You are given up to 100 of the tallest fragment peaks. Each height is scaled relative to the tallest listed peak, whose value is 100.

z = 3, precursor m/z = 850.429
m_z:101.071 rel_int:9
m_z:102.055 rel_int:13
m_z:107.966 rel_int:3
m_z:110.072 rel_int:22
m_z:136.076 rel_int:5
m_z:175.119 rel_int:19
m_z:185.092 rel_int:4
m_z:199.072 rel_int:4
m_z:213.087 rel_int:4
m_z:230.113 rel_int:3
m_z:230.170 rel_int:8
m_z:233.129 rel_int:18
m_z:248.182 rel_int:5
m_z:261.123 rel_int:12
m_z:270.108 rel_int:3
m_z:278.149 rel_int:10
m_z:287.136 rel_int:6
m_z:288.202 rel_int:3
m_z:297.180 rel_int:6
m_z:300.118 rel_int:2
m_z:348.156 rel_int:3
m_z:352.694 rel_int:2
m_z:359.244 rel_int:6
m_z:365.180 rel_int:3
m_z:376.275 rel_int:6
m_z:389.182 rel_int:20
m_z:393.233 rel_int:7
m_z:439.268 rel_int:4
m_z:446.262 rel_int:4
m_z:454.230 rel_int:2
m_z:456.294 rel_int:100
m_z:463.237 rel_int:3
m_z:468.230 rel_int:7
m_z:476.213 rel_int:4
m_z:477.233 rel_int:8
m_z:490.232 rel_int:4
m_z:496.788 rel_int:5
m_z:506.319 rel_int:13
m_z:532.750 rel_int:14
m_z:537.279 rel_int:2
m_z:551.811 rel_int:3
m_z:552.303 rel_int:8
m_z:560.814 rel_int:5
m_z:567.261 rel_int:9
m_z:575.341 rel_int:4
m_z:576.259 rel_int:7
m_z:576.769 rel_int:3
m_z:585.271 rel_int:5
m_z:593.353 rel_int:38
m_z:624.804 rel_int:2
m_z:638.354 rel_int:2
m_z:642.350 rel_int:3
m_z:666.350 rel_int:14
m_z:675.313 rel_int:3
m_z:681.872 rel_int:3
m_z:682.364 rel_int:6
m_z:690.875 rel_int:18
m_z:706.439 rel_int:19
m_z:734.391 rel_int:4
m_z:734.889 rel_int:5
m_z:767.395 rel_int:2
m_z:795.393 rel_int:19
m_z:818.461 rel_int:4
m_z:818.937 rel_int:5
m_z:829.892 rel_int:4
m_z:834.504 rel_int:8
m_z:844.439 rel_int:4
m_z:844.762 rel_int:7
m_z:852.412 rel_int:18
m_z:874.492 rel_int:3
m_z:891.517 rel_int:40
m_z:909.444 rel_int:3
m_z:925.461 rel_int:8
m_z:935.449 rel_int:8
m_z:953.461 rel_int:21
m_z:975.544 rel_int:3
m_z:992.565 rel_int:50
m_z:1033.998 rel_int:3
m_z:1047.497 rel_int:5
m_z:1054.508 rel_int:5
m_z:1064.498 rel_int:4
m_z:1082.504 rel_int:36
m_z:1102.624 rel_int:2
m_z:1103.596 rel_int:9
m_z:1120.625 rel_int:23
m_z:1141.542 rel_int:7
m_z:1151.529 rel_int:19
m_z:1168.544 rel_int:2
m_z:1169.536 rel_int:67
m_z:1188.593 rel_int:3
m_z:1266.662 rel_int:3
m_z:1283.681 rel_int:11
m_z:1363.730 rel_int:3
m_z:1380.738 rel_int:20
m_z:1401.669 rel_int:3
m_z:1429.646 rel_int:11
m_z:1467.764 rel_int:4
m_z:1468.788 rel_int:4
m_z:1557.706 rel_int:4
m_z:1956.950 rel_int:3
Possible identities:
#1 [TMT6plex]-YLC[Carbamidomethyl]EGTESPYQTGQLHPAIR, probability 0.99
Monoisotopic mass: 2548.2583 Da | Intensity explained: 84% | Backbone bonds with an ion: 19 of 19 | Protein's organism: Rattus norvegicus | Observed mass: 2548.265 Da
Interpreted peaks:
y4	456.294
b8	1169.536
y9	992.565
y8	891.517
y5	593.353
b7	1082.504
y10	1120.625
H immonium	110.072
b6	953.461
y12	1380.738
internal-PYQ	389.182
b4	795.393
y6	706.439
y1	175.119
b8-H2O	1151.529
b5	852.412
y12++	690.875
internal-PY-CO	233.129
b3	666.350
b2	506.319
E immonium	102.055
internal-PY	261.123
b10	1429.646
y11	1283.681
Q immonium	101.071
y10-NH3	1103.596
y7	834.504
y10-NH3++	552.303
b6-H2O	935.449
a6	925.461
whole tag	230.170
b1	393.233
a8	1141.542
y12-NH3++	682.364
y5++	297.180
internal-QTG	287.136
y3	359.244
y9++	496.788
Y immonium	136.076
y13++ M+1	734.889
b16++	1047.497
a7	1054.508
y10++	560.814
y4-NH3	439.268
y13++	734.391
y8++	446.262
b7-H2O	1064.498
internal-SPYQ	476.213
y13	1467.764
internal-SP	185.092
internal-PYQT	490.232
b11	1557.706
y2	288.202
y9-NH3	975.544
y11++	642.350
internal-PYQTGQ	675.313
y10-H2O++	551.811
internal-SPY	348.156
y8-NH3	874.492
y11-NH3	1266.662
y12-H2O++	681.872
internal-QT	230.113
y10-H2O	1102.624
a4	767.395
a3	638.354

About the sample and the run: The sample was sourced from Rattus norvegicus. Experimental condition: material: adenohypophysis; multiplexed conditions: negative control and GnRH (gonadorelin) treated. Enzyme: trypsin. Fragmentation: HCD; instrument: Q Exactive HF.